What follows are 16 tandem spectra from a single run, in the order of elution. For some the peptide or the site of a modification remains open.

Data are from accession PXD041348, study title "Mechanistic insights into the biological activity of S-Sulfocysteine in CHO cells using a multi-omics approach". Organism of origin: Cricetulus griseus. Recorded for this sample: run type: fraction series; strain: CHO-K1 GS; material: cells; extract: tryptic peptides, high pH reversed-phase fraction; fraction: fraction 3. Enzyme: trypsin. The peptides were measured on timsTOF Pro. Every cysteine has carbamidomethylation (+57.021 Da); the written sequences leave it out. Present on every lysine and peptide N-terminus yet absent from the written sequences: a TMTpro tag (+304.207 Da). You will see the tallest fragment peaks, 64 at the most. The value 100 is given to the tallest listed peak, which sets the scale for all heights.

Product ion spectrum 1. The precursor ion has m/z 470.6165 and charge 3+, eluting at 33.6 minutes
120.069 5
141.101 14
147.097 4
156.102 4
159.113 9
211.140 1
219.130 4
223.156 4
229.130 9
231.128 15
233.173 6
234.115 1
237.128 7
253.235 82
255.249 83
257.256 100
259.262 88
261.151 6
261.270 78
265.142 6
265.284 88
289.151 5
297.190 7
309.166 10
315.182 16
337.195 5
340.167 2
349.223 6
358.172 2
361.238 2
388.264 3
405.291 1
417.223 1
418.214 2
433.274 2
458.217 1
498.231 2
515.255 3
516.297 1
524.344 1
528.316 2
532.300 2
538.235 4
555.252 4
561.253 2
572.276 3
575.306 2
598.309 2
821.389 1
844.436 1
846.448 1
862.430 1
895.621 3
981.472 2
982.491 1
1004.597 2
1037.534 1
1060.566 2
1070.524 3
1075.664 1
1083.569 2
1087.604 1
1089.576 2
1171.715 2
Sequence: not identified
Measured neutral mass: 1408.828 Da

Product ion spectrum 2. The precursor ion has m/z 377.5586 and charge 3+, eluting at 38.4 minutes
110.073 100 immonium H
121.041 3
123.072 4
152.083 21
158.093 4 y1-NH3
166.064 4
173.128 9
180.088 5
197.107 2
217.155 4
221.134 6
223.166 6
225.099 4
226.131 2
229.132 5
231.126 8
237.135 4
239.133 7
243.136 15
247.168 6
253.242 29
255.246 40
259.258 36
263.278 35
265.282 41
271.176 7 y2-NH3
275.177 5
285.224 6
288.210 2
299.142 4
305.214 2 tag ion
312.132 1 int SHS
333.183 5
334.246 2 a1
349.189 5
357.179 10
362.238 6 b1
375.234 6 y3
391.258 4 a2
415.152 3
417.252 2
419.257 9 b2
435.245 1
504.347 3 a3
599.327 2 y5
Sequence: GGLSHSLR [30%]
Measured neutral mass: 1129.654 Da

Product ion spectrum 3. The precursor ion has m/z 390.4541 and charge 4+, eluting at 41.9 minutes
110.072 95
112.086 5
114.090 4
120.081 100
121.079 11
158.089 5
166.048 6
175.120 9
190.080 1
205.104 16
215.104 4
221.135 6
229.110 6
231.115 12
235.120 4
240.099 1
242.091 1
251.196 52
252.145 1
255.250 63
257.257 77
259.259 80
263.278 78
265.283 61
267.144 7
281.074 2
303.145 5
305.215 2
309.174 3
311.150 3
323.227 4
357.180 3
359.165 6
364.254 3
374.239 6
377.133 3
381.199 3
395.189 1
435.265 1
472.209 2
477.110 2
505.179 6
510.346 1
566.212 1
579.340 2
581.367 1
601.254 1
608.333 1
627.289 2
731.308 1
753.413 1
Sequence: none found
Measured neutral mass: 1557.787 Da

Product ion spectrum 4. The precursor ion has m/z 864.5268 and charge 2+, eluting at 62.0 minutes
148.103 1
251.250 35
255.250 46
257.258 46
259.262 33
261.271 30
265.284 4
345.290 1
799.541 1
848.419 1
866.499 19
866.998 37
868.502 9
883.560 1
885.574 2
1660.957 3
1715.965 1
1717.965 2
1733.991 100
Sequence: not identified
Measured neutral mass: 1727.039 Da

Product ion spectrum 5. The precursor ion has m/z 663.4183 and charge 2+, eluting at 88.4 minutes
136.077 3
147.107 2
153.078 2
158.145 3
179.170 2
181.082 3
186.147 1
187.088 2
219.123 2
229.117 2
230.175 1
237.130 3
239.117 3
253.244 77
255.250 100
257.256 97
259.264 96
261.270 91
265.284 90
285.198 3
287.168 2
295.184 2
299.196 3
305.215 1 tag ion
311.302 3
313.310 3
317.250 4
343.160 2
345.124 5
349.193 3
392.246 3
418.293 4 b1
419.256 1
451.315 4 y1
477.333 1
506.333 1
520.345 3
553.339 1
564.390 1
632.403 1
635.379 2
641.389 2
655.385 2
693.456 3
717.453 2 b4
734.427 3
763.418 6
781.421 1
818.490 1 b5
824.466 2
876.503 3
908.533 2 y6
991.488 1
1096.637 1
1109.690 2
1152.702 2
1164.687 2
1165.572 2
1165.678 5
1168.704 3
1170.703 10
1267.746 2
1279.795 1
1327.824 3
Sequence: ILDATGK [25%]
Measured neutral mass: 1324.822 Da

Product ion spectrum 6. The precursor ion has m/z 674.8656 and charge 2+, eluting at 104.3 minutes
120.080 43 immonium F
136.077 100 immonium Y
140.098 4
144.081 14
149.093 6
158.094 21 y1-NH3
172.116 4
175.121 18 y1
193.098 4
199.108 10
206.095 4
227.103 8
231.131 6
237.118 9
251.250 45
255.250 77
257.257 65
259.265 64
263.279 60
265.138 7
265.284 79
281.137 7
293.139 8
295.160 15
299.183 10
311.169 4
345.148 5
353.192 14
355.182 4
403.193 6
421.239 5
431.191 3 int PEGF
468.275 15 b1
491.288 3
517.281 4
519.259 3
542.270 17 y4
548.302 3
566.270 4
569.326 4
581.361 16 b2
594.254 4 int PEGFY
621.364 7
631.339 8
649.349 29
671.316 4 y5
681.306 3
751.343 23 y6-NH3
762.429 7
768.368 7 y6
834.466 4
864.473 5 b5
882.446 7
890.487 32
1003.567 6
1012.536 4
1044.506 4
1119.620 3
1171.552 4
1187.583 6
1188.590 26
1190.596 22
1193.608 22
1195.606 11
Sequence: YIPEGFYR [90%]
Monoisotopic mass: 1347.7148 Da
Error: +1.4 ppm
Explained intensity: 26%
Measured neutral mass: 1347.717 Da

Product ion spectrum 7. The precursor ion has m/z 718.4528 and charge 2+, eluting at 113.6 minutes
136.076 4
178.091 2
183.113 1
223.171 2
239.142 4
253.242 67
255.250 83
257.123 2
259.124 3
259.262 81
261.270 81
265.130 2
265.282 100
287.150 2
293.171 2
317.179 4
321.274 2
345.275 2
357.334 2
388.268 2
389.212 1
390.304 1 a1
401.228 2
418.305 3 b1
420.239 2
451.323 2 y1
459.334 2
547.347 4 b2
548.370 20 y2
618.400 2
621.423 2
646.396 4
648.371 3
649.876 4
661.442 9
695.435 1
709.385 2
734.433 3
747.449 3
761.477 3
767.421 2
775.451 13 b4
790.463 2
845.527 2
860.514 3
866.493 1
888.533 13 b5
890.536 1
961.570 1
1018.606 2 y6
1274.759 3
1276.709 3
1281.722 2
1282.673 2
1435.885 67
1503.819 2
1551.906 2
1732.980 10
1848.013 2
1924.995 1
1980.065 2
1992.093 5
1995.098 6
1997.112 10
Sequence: IEVEIPK [55%]
Measured neutral mass: 1434.891 Da

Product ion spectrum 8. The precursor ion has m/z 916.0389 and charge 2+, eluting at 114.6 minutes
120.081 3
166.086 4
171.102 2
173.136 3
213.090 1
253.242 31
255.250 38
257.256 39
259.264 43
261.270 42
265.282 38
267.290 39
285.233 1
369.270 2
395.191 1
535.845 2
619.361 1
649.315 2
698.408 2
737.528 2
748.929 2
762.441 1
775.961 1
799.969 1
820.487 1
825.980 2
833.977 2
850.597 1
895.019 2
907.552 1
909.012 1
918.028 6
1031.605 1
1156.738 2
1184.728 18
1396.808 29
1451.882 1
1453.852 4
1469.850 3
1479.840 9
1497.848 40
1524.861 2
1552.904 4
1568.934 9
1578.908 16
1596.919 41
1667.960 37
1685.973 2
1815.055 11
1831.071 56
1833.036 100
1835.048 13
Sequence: no confident match
Measured neutral mass: 1830.063 Da

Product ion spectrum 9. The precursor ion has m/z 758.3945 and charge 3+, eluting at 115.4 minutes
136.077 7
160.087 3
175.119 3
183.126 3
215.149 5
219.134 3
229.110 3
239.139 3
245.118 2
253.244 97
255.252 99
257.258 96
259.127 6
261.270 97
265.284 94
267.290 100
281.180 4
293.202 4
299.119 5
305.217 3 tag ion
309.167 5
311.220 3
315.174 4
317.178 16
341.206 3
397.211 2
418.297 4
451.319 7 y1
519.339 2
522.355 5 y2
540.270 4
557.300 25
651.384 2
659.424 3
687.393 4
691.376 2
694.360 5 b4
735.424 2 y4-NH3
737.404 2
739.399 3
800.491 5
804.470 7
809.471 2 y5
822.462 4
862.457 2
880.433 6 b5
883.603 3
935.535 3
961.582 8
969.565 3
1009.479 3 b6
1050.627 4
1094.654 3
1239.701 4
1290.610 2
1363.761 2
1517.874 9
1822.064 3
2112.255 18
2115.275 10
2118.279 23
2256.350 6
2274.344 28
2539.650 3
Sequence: MSGNWELEVNGTEAK [70%]
Measured neutral mass: 2272.162 Da

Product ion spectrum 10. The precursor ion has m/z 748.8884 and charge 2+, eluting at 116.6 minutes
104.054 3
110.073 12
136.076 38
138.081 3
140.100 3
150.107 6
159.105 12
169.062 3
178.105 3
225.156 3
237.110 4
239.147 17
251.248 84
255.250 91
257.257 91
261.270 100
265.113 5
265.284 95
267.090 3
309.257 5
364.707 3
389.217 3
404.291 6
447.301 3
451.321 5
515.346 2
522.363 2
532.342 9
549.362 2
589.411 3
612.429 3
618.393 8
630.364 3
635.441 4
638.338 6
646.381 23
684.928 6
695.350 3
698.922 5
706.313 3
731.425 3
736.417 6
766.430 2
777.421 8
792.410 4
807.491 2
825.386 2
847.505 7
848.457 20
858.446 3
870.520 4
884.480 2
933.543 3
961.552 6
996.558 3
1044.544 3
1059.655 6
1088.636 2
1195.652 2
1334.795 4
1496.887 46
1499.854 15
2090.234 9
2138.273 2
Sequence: unassigned
Measured neutral mass: 1495.762 Da

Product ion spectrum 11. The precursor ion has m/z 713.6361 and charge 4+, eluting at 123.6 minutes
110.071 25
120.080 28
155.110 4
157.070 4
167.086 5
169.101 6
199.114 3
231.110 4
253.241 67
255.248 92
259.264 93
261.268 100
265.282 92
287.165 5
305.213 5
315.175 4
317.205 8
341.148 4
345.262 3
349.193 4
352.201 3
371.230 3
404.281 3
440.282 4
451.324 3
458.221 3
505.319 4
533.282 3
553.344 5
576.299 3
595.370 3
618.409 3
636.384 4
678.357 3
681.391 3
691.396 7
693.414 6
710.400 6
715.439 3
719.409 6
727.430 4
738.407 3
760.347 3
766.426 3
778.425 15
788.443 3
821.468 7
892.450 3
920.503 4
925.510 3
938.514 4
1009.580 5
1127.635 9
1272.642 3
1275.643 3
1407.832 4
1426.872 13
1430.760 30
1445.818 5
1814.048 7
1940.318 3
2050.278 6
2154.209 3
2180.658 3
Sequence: not identified
Measured neutral mass: 2850.515 Da

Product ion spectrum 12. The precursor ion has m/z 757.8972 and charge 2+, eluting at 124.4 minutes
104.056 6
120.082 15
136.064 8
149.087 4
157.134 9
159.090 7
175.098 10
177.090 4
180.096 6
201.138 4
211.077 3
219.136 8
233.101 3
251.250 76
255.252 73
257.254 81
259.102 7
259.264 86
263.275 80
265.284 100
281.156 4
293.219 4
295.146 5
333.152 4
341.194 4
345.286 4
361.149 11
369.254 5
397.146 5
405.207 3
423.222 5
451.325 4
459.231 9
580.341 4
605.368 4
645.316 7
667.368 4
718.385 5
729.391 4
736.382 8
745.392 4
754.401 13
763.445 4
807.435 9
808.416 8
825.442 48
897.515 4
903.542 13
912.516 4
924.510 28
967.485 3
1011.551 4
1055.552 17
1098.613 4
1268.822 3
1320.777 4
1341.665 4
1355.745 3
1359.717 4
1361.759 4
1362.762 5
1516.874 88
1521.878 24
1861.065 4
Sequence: unknown
Measured neutral mass: 1513.780 Da

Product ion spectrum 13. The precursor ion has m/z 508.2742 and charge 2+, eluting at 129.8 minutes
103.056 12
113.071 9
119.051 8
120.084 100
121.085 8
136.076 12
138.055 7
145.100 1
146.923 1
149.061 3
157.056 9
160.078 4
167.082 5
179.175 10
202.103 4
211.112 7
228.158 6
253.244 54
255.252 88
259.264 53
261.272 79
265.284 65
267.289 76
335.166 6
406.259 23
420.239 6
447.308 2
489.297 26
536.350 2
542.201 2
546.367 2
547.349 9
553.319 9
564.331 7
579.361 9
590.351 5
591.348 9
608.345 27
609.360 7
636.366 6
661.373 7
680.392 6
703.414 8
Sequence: not identified
Measured neutral mass: 1014.534 Da

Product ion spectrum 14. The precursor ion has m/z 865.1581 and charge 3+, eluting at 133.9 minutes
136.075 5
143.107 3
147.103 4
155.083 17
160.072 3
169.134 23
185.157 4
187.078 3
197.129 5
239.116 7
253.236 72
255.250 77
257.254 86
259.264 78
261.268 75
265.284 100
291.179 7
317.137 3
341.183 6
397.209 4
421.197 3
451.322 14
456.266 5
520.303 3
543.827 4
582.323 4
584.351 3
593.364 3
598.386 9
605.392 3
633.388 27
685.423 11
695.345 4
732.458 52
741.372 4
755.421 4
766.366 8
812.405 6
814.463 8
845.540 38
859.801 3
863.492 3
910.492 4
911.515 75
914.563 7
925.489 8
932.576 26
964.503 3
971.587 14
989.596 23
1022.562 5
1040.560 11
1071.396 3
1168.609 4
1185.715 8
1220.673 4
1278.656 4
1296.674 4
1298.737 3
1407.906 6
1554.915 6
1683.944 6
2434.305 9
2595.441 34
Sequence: no confident match
Measured neutral mass: 2592.452 Da
Part of the spectrum fits: TGGLVISGPVLQQEPESFK, charge 3, m/z 865.49; its peaks: 451.322 (y1), 520.303 (b3), 598.386 (y2), 633.388 (b4), 685.423 (y3), 732.458 (b5), 814.463 (y4), 845.540 (b6), 911.515 (y5), 932.576 (b7), 989.596 (b8), 1040.560 (y6), 1168.609 (y7), 1185.715 (b10), 1296.674 (y8), 1554.915 (b13)

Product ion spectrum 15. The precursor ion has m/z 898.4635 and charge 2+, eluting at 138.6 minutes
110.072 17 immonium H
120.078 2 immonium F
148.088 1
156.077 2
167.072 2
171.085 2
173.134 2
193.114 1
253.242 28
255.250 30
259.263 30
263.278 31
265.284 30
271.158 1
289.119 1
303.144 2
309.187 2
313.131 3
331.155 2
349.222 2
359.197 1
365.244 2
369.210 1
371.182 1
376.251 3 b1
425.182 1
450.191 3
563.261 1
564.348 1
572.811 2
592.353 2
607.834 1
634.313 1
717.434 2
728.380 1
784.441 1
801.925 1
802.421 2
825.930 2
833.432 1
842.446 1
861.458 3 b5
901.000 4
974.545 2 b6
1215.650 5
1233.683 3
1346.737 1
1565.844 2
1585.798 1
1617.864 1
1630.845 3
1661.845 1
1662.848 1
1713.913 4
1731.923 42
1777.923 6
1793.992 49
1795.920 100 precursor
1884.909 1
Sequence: ASNHFISMSGRER [40%]
Measured neutral mass: 1794.912 Da

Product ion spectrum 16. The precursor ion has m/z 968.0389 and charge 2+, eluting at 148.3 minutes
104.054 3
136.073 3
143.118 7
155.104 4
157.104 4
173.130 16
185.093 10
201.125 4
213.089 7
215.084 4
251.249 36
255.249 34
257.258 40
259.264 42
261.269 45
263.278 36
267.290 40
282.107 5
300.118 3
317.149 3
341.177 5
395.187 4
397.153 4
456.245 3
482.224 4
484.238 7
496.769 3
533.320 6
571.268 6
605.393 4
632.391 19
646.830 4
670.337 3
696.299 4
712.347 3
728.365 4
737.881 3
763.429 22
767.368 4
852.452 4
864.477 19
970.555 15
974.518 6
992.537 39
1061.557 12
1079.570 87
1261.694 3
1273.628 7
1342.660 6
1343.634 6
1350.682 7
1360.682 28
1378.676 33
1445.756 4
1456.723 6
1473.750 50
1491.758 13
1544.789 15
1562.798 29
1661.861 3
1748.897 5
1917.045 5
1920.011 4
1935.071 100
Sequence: no reliable match
Measured neutral mass: 1934.063 Da